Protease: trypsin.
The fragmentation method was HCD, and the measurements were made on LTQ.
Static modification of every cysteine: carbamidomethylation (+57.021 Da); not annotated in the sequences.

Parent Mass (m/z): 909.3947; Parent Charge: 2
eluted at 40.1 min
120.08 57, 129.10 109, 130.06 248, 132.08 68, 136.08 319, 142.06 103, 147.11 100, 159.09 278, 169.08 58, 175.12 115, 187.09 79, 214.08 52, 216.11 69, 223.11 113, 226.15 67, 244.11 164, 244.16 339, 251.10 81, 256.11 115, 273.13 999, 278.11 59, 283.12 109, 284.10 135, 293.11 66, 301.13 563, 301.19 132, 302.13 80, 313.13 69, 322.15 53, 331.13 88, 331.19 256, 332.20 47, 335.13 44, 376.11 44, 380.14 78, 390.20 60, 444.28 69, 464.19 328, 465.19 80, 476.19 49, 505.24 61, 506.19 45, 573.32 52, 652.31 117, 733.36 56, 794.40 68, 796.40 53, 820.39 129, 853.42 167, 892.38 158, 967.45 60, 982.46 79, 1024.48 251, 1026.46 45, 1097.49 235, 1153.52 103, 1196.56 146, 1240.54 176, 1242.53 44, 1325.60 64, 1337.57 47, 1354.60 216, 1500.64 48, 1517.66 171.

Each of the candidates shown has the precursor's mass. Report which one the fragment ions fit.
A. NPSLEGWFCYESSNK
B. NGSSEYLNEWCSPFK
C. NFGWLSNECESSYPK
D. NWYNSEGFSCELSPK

D fits best. Matched b and y ion counts: 1 for A, 1 for B, 2 for C and 15 for D.

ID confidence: high, 99%
Annotated peaks: immonium F 120.08, y1-H2O 129.10, immonium Y 136.08, y1 147.11, immonium W 159.09, y2-H2O 226.15, y2 244.16, a2 273.13, int. YN 278.11, b2-H2O 283.12, b2-NH3 284.10, b2 301.13, y3 331.19, y4 444.28, b3 464.19, y5 573.32, y6 733.36, y7 820.39, y8 967.45, y9 1024.48, y10 1153.52, y11 1240.54, y12-NH3 1337.57, y12 1354.60, y13-NH3 1500.64, y13 1517.66